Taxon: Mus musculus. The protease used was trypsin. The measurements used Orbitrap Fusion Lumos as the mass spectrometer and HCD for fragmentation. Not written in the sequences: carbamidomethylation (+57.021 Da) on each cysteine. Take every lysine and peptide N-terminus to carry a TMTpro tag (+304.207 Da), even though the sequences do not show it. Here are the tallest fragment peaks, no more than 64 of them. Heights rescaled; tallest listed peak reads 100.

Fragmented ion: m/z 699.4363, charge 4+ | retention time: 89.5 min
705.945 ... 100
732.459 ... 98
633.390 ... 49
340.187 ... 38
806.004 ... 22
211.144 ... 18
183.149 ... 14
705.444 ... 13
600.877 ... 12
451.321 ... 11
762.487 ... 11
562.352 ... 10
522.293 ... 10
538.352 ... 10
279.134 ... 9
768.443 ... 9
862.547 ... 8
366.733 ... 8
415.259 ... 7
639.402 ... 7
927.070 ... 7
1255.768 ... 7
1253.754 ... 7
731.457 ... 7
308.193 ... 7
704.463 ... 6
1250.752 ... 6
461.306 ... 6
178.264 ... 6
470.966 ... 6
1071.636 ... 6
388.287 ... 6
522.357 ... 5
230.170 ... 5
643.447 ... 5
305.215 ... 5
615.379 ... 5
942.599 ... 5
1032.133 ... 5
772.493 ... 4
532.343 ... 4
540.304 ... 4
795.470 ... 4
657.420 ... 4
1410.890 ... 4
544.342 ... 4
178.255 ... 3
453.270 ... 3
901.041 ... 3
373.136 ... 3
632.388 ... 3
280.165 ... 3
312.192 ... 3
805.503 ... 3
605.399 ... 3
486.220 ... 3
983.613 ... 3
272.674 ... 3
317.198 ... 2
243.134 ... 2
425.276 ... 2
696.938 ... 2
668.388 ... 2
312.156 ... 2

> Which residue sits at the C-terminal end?
Lysine [K].

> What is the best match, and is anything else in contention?
GVTAVPLEISLPLKETSK [0.99]

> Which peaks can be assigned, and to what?
* 451.321 = y1 +K
* 538.352 = y2 +S
* 639.402 = y3 +T
* 768.443 = y4 +E
* 600.877 = y5++ +K
* 657.420 = y6++ +L
* 1410.890 = y7 +P
* 705.945 = y7++
* 470.966 = y7+++
* 762.487 = y8++ +L
* 806.004 = y9++ +S
* 862.547 = y10++ +I
* 927.070 = y11++ +E
* 983.613 = y12++ +L
* 1032.133 = y13++ +P
* 461.306 = b2 +GV
* 562.352 = b3 +T
* 633.390 = b4 +A
* 732.459 = b5 +V
* 942.599 = b7 +PL
* 1071.636 = b8 +E
* 696.938 = y7-H2O++
* 544.342 = b3-H2O
* 615.379 = b4-H2O
* 1253.754 = b10-H2O
* 605.399 = a4
* 704.463 = a5
* 183.149 = internal PL-CO
* 211.144 = internal PL
* 243.134 = internal LE
* 340.187 = internal PLE
* 453.270 = internal PLEI
* 540.304 = internal PLEIS
* 643.447 = internal PLK
* 772.493 = internal PLKE
* 305.215 = tag ion

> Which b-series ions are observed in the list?
b2, b3, b4, b5, b7 and b8.

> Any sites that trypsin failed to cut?
Yes; the enzyme missed 1, after K14.

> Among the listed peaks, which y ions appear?
y1, y2, y3, y4, y5, y6, y7, y8, y9, y10, y11, y12 and y13.

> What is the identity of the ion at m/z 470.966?
m/z 470.966: y7+++, the last 7 residues (PLKETSK), charge 3+.